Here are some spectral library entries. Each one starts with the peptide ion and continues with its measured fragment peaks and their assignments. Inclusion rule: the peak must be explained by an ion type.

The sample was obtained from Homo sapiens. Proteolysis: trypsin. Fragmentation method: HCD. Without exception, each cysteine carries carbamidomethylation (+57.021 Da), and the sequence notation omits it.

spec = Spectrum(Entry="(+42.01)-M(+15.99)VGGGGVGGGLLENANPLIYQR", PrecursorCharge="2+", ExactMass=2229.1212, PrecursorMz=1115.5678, Mz=np.array([136.076,158.092,162.058,175.119,190.053,211.143,229.093,271.140,283.140,286.150,289.121,292.130,303.177,325.187,346.143,396.223,403.164,460.186,466.241,517.207,579.324,588.278,616.273,789.461,903.502,1088.580,1217.625,1557.825,1614.853]), I=np.array([5,4,5,53,74,5,16,21,5,5,24,6,24,4,26,4,20,33,100,49,17,7,16,45,18,14,7,5,8]), ion=["Y immonium","y(1)-NH3","a(1)","y(1)","b(1)","int(PL)","int(GGGG)","int(VGGG)","int(ANP)","y(2)-NH3","b(2)","int(YQ)","y(2)","int(NPL)","b(3)","int(ANPL)","b(4)","b(5)","y(3)","b(6)","y(4)","a(7)","b(7)","y(6)","y(7)","y(9)","y(10)","y(14)","y(15)"])
Match confidence: 99%